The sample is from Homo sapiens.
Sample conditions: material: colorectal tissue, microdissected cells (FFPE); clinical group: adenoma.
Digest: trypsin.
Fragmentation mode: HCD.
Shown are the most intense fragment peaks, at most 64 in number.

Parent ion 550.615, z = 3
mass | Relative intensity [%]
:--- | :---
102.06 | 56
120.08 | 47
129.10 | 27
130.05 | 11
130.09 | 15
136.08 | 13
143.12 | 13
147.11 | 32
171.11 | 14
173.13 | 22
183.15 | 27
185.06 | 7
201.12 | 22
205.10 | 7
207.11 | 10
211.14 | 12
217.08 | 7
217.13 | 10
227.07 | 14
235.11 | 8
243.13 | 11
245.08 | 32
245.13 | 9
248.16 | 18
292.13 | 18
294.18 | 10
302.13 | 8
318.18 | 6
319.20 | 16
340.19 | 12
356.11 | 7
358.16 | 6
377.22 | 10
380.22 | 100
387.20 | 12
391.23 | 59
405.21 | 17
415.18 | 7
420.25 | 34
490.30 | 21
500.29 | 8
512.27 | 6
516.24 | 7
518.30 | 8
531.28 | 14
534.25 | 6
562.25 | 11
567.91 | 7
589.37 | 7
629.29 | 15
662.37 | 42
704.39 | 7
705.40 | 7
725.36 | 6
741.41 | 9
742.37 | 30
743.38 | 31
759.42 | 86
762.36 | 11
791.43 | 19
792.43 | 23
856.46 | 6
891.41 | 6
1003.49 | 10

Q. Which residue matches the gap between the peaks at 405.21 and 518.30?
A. The match is leucine or isoleucine (L/I): gap 113.09, residue mass 113.08.

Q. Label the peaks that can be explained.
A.
m/z 147.11: y1
m/z 248.16: y2
m/z 319.20: y3
m/z 420.25: y4
m/z 662.37: y6
m/z 759.42: y7
m/z 380.22: y7++
m/z 1003.49: y9
m/z 725.36: y13++
m/z 201.12: b2
m/z 405.21: b4
m/z 518.30: b5
m/z 762.36: b7
m/z 891.41: b8
m/z 129.10: y1-H2O
m/z 130.09: y1-NH3
m/z 531.28: y5-H2O
m/z 741.41: y7-H2O
m/z 387.20: b4-H2O
m/z 500.29: b5-H2O
m/z 173.13: a2
m/z 377.22: a4
m/z 490.30: a5
m/z 143.12: int. GL-CO
m/z 171.11: int. GL
m/z 183.15: int. PL-CO
m/z 205.10: int. FG
m/z 207.11: int. SF-CO
m/z 211.14: int. PL
m/z 217.08: int. ED-CO
m/z 227.07: int. ED-H2O
m/z 235.11: int. SF
m/z 243.13: int. LE
m/z 245.08: int. ED
m/z 292.13: int. SFG
m/z 302.13: int. ETA
m/z 318.18: int. FGL
m/z 340.19: int. EPL
m/z 358.16: int. LED
m/z 415.18: int. GLED
m/z 512.27: int. PLETA
m/z 102.06: imm(E)
m/z 120.08: imm(F)

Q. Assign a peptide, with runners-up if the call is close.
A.
1. LSFGLEDEPLETATK, probability 99%